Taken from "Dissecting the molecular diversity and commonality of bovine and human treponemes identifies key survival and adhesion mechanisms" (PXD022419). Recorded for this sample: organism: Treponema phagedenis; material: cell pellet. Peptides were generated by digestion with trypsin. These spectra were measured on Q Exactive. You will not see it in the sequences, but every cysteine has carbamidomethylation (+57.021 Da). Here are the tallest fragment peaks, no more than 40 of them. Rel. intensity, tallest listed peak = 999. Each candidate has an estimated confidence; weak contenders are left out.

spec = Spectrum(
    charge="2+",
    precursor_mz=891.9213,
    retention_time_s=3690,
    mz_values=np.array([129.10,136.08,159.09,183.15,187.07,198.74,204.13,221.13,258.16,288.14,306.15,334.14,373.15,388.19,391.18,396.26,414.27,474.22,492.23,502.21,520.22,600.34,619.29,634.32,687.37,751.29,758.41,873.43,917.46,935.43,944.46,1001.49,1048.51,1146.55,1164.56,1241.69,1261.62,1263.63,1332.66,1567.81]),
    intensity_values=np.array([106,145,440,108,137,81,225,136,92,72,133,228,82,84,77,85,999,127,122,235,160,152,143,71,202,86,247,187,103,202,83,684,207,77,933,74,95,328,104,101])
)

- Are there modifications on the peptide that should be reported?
  No reportable modification.

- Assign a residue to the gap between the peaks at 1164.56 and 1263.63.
  The spacing comes out at 99.07. That corresponds to valine (V), residue mass 99.07.

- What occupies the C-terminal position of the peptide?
  It is lysine (K).

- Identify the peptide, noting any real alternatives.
  EGFWVYGADASGEPIGK (confident, 99%)

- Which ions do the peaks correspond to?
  [(129.10, "y1-18"), (136.08, "Imm-Y"), (159.09, "Imm-W"), (187.07, "b2"), (204.13, "y2"), (306.15, "a3"), (334.14, "b3"), (391.18, "int. GFW"), (396.26, "y4-18"), (414.27, "y4"), (492.23, "a4"), (502.21, "b4-18"), (520.22, "b4"), (600.34, "y6"), (619.29, "b5"), (687.37, "y7"), (758.41, "y8"), (873.43, "y9"), (944.46, "y10"), (1001.49, "y11"), (1146.55, "y12-18"), (1164.56, "y12"), (1263.63, "y13")]

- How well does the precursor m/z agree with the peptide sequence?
  The theoretical value, m/z 891.9203, yields a relative error of +1.1 ppm.